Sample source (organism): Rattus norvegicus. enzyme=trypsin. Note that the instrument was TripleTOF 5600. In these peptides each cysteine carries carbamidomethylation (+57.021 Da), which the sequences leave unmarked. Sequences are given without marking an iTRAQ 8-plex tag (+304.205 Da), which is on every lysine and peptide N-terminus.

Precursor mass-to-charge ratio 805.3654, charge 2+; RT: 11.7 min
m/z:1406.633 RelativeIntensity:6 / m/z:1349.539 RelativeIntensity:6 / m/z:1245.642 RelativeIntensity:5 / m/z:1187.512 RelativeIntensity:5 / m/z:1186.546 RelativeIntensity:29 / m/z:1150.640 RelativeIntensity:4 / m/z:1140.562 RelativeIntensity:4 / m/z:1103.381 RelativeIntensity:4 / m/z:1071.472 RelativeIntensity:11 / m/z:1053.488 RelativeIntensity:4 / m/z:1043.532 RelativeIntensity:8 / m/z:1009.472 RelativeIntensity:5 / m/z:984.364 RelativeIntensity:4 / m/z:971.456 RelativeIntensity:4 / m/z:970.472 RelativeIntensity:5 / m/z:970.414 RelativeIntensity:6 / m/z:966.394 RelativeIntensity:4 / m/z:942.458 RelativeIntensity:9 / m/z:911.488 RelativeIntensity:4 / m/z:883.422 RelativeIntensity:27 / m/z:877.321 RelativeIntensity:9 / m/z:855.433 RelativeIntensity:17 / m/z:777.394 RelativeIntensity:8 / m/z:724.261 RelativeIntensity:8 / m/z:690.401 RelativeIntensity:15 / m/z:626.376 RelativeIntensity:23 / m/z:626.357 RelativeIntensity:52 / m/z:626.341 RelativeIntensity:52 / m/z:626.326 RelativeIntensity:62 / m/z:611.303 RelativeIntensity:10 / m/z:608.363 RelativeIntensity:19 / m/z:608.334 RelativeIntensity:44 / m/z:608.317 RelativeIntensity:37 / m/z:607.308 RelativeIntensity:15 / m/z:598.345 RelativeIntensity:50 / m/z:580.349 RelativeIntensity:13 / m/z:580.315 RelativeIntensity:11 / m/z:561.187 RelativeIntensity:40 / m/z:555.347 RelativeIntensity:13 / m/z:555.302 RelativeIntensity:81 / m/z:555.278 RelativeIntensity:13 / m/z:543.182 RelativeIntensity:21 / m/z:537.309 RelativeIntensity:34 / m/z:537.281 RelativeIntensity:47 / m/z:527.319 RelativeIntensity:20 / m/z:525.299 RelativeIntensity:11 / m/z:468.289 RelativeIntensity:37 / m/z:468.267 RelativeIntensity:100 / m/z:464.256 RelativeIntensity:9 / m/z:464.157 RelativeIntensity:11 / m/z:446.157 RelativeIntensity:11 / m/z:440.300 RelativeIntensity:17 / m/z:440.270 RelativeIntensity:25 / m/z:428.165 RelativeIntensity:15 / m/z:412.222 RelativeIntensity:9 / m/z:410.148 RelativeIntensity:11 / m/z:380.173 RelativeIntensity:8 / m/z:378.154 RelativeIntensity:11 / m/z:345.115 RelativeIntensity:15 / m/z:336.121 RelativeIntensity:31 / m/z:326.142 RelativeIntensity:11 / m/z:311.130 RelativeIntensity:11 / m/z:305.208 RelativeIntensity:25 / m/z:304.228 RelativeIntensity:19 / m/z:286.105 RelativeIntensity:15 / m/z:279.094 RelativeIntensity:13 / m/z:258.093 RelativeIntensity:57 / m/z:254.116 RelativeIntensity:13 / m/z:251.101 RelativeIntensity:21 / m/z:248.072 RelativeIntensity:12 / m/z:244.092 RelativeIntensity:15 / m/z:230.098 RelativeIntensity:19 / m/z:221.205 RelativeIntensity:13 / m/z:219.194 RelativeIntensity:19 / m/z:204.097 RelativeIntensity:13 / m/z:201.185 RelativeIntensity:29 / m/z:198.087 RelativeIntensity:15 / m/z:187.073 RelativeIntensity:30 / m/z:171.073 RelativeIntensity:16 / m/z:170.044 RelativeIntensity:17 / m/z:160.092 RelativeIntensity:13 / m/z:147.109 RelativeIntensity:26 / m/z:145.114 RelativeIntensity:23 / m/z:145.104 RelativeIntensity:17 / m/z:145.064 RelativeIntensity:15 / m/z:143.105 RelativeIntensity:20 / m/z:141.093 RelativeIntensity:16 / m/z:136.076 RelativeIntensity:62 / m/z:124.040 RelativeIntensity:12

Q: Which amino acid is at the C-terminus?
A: Alanine (A)

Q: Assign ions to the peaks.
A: 204.097 (y2), 984.364 (y9), 468.267 (b1), 555.302 (b2), 626.341 (b3), 883.422 (b5), 970.472 (b6), 1186.546 (b8), 1406.633 (b10), 187.073 (y2-NH3), 244.092 (y3-NH3), 608.334 (b3-H2O), 1053.488 (b7-H2O), 440.270 (a1), 527.319 (a2), 598.345 (a3), 855.433 (a5), 942.458 (a6), 724.261 (internal PCSTDY), 136.076 (imm Y), 305.208 (tag ion)

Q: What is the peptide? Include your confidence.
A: YSAPCSTDYGNA [near certain]

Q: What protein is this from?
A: Alpha-2-macroglobulin (A2m, P06238), residues 1461 to 1472 (shared; other genes: 1).

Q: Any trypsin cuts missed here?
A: None were missed.

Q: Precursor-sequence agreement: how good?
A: With a calculated m/z of 805.3589, the error comes to +8.0 ppm.

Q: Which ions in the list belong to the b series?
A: b1, b2, b3, b5, b6, b8 and b10.